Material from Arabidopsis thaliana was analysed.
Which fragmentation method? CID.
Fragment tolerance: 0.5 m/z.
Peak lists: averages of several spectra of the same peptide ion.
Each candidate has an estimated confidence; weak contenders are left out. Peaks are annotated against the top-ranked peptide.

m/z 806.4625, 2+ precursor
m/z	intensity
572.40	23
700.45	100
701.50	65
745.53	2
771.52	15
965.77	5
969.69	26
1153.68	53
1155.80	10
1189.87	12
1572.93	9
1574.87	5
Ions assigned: 969.69 = y10, 1155.80 = y12 +DA, 1153.68 = b12, 965.77 = b10-H2O, 771.52 = a8, 572.40 = b5 or y5, 700.45 = y7 or b7
Candidate: QATK(+28.03)DAGVIAGLNVAR
Conf.: probable
Formula: C69H122N22O22 | Calculated monoisotopic mass: 1610.9104 Da | Bond coverage: 3 of 15 | Order not shown by the fragments: Q1-K4, D5-A6, G7-L12, N13-R16